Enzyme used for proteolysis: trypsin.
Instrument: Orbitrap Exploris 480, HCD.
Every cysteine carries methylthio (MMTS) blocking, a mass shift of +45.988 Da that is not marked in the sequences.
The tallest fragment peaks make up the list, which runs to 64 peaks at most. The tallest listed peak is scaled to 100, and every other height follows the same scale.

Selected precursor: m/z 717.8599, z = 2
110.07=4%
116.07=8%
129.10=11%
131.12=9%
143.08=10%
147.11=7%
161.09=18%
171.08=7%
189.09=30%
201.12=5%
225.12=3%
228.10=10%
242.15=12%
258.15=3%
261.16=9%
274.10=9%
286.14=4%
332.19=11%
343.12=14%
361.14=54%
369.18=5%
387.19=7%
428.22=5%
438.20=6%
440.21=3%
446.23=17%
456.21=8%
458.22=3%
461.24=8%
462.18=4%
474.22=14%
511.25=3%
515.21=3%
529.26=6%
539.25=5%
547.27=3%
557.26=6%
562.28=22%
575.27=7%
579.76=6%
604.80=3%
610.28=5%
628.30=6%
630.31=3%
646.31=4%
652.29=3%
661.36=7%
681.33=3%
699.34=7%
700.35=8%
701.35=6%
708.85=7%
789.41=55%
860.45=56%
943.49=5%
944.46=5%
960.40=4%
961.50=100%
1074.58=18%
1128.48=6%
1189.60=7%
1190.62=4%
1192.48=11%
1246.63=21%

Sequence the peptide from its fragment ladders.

Precursor m/z 717.8599, charge 2+, neutral mass 1433.705 Da.

The y ladder begins at 19.018 (water plus a proton) and is read from the C-terminus:
y1 147.11: +128.09 = K
y2 261.16: +114.05 = N
y3 332.19: +71.03 = A
y4 461.24: +129.05 = E
y5 562.28: +101.04 = T
y6 661.36: +99.08 = V
y 789.41: +128.05 = tentatively Q, or A + G, order unknown
y 860.45: +71.04 = A
y 961.50: +101.05 = T
y 1074.58: +113.08 = L/I
y 1189.60: +115.02 = D
y 1246.63: +57.03 = G
Final y -> MH+: 188.08 = tentatively S + T, order unknown

The b series goes from the N-terminus, and its starting value is a proton (1.007):
b2 189.09: +188.08 = tentatively S + T, order unknown
b4 361.14: +172.05 = tentatively D + G, order unknown
b5 474.22: +113.08 = L/I
b6 575.27: +101.05 = T
b7 646.31: +71.04 = A

Partial sequence: [gap 188.08]GDLTA[gap 128.05]VTEANK. Each L may be isoleucine.

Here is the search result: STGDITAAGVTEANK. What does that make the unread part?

- ST: calculated 188.080, observed 188.08
- AG: calculated 128.059, observed 128.05
The peptide's calculated mass is 1433.700 Da.

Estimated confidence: secure, 99%
Fragment assignments: y1-H2O (129.10) | int AA (143.08) | y1 (147.11) | a2 (161.09) | b2-H2O (171.08) | b2 (189.09) | int VT (201.12) | b3-H2O (228.10) | int GVT (258.15) | y2 (261.16) | int TGD (274.10) | int GDI (286.14) | y3 (332.19) | b4-H2O (343.12) | b4 (361.14) | int TGDI (387.19) | a5 (446.23) | b5-H2O (456.21) | y4 (461.24) | b5 (474.22) | a6 (547.27) | b6-H2O (557.26) | y5 (562.28) | b6 (575.27) | b7-H2O (628.30) | b7 (646.31) | y6 (661.36) | y7-NH3 (701.35) | prec-H2O 2+ (708.85) | y8 (789.41) | y9 (860.45) | y10-H2O (943.49) | y10-NH3 (944.46) | y10 (961.50) | y11 (1074.58) | y12 (1189.60) | y13 (1246.63)